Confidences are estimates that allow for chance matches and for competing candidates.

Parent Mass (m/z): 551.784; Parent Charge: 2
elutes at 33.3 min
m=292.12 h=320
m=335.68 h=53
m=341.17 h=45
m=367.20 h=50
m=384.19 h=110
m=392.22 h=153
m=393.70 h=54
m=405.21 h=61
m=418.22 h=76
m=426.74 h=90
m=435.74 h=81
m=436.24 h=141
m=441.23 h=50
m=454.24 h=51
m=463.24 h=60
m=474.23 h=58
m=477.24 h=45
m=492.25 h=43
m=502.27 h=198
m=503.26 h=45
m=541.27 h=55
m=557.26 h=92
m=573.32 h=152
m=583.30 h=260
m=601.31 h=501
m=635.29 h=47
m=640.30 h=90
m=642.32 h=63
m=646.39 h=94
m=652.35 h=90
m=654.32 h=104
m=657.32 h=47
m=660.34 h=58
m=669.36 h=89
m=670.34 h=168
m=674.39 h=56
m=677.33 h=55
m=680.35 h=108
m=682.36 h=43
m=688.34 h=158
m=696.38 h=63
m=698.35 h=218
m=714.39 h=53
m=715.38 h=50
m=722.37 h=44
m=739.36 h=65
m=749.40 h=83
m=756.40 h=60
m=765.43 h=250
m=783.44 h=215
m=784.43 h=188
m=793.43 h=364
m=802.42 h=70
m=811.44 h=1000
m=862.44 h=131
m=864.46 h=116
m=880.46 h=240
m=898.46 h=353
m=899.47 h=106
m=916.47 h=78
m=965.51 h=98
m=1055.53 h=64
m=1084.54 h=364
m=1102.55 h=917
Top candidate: HTKSFPISW (99%)
PTMs: none
Formula: C53H75N13O13
Calculated monoisotopic mass: 1101.5607 Da
Explained intensity: 62%
Taxon: Homo sapiens
Neutral mass: 1101.553 Da
Order taken from the database: none
Ion assignments: 292.12: y2, 341.17: b6-NH3^2, 367.20: b3, 405.21: y3, 436.24: b4-H2O, 441.23: b8-NH3^2, 454.24: b4, 502.27: y4, 573.32: a5, 583.30: b5-H2O, 601.31: b5, 680.35: b6-H2O, 698.35: b6, 783.44: a7, 784.43: a7+i, 793.43: b7-H2O, 811.44: b7, 864.46: y7, 880.46: b8-H2O, 898.46: b8, 899.47: b8+i, 965.51: y8, 1102.55: precursor

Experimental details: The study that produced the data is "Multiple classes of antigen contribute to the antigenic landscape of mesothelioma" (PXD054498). Sample organism: Homo sapiens. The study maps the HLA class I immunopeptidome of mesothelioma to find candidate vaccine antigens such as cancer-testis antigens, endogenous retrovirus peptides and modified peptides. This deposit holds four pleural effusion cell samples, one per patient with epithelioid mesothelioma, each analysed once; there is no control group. Sample details: material: pleural effusion cells; clinical group: epithelioid malignant pleural mesothelioma; extract: HLA class I peptides (W6/32 immunoprecipitation). Prep note: protease digestion skipped. Spectrometer: Bruker Daltonics timsTOF series.